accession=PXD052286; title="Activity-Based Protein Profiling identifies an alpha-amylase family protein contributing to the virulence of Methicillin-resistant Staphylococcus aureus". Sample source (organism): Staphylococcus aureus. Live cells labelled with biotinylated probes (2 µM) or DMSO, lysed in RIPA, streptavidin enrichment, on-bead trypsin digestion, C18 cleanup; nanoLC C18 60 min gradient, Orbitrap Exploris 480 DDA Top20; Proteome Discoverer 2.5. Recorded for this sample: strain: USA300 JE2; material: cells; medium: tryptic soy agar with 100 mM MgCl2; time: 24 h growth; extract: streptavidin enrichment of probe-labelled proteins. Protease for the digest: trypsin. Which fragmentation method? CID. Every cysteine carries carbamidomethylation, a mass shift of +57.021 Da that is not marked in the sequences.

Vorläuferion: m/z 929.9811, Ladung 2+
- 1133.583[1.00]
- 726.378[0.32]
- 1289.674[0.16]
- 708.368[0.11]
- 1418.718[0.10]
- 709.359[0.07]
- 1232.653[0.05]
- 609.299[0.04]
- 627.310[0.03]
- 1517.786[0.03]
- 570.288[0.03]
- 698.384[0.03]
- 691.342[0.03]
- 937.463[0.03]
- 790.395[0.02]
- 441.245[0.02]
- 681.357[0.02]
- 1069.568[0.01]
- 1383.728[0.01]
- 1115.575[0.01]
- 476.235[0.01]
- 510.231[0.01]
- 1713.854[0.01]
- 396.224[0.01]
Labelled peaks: y_4 (476.235), y_7 (790.395), y_8 (937.463), y_10 (1133.583), y_11 (1232.653), y_12 (1289.674), y_13 (1418.718), y_14 (1517.786), b_5 (441.245), b_6 (570.288), b_7 (627.310), b_8 (726.378), b_11 (1069.568), b_14 (1383.728), y_10-H2O (1115.575), b_7-H2O (609.299), b_8-H2O (708.368), a_8 (698.384)
Best match: GGQVVEGVPVFNTVEEAK
Probability: 0.90
Modified residues: none
Mass error: +0.2 ppm
Intensity explained: 93%
Backbone bonds with an ion: 8 of 17
Protein match: Succinate--CoA ligase [ADP-forming] subunit alpha (sucD, P66866)
Precursor neutral mass: 1857.948 Da